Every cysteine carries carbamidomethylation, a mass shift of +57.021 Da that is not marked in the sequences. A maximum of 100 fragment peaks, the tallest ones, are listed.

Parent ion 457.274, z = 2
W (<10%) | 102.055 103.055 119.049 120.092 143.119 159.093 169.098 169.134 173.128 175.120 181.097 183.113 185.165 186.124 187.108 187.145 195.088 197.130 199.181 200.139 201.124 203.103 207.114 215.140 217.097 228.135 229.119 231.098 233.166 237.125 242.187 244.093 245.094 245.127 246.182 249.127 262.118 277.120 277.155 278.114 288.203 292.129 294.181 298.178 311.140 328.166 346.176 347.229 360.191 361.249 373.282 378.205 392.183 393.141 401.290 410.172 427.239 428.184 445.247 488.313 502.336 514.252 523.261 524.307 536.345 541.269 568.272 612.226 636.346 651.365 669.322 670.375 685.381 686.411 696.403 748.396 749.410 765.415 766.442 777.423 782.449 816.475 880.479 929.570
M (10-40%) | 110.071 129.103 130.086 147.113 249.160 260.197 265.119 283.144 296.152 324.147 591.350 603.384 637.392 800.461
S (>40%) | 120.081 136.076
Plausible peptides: {"IYTYILK": 0.50, "IYTYIIK": 0.50}
I/L variants: identical fragment masses.
Neutral mass: 912.533 Da
Fragment annotation, assuming the first:
| m/z | ion |
|---|---|
| 136.076 | imm Y |
| 147.113 | y1 |
| 249.160 | a2 |
| 129.103 | y1-H2O |
| 260.197 | y2 |
| 130.086 | y1-NH3 |
| 637.392 | y5 |
| 800.461 | y6 |
| 277.155 | b2 |
| 378.205 | b3 |
| 373.282 | y3 |
| 410.172 | int. YTY-H2O |
| 242.187 | y2-H2O |
| 541.269 | b4 |
| 636.346 | b5-H2O |
| 428.184 | int. YTY |
| 360.191 | b3-H2O |
| 536.345 | y4 |
| 782.449 | y6-H2O |
| 523.261 | b4-H2O |

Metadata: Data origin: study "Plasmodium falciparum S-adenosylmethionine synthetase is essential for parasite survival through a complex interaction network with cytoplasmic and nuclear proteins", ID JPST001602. Recorded for this sample: organism: Plasmodium falciparum; strain: NF54; extract: streptavidin pull-down of biotinylated proteins; method: nanoLC-MS/MS Orbitrap Exploris 480 DDA positive mode. enzyme=trypsin. Fragment ions were generated by HCD.